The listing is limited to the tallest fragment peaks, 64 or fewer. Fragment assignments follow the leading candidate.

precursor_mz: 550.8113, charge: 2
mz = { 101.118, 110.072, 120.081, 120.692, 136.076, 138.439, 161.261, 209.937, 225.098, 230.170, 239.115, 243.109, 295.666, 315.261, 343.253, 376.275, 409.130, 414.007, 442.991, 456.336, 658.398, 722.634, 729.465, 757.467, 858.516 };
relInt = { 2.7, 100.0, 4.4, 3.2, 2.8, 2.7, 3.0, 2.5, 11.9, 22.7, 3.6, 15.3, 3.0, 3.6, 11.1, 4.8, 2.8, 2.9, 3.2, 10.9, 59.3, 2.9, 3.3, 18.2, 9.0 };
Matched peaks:
y_2 243.109
b_1 343.253
b_2 456.336
b_4 658.398
b_5 757.467
b_6 858.516
y_2-H2O 225.098
a_1 315.261
internal TH 239.115
imm(H) 110.072
intact tag 230.170
Rank 1: (tmt)-ILSDVTHS, almost certain
Mods: a TMT 6/10/11-plex tag on the N-terminus; Chemical formula: C45[13C]4H82N11[15N]O16; Explained intensity: 86%; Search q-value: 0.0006; Protein: AP2-associated protein kinase 1 (AAK1, Q2M2I8); Position in protein: 635-642; Protein's organism: Homo sapiens; Measured neutral mass: 1099.608 Da

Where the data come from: Organism of origin: Homo sapiens. Lysate mix (HEK293, K-562, placenta, HepG2) incubated with kinobeads and inhibitor dose series (30 uM start, 5-fold dilution); TMT labelled, no offline fractionation, Orbitrap LC-MS/MS. The sample: material: lysate mix of HEK293, K-562, HepG2 cells and placenta; method: kinobeads pull-down, TMT labelled. Enzyme used for proteolysis: trypsin.